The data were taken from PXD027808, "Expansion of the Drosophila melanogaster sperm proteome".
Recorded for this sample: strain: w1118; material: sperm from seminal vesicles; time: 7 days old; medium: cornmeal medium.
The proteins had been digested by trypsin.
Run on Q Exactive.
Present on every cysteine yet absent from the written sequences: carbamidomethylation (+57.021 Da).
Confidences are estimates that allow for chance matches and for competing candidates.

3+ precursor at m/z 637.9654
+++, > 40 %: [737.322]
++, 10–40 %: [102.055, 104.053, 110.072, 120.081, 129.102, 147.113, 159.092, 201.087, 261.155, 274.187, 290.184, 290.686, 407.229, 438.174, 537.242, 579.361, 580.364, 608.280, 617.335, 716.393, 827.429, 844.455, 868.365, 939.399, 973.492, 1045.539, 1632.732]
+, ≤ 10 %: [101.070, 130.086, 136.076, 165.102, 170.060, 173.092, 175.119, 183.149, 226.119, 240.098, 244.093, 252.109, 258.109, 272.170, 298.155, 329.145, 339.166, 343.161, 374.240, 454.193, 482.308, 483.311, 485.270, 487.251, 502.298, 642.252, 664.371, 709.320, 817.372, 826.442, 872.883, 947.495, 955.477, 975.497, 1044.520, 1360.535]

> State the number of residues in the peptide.
Number of residues: 17.

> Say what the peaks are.
| m/z | ion |
|---|---|
| 147.113 | y1 |
| 261.155 | y2 |
| 374.240 | y3 |
| 502.298 | y4 |
| 716.393 | y6 |
| 844.455 | y7 |
| 973.492 | y8 |
| 487.251 | y8++ |
| 252.109 | b2 |
| 438.174 | b4 |
| 537.242 | b5 |
| 608.280 | b6 |
| 737.322 | b7 |
| 868.365 | b8 |
| 939.399 | b9 |
| 129.102 | y1-H2O |
| 130.086 | y1-NH3 |
| 485.270 | y4-NH3 |
| 826.442 | y7-H2O |
| 827.429 | y7-NH3 |
| 955.477 | y8-H2O |
| 817.372 | b15-H2O++ |
| 173.092 | internal-AE-CO |
| 201.087 | internal-AE |
| 240.098 | internal-EQ-H2O |
| 244.093 | internal-DQ |
| 258.109 | internal-EQ |
| 329.145 | internal-AEQ |
| 343.161 | internal-QVD |
| 101.070 | Q immonium |
| 102.055 | E immonium |
| 104.053 | M immonium |
| 110.072 | H immonium |

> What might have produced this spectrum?
HNDAVAEMAEQVDQLNK, 0.99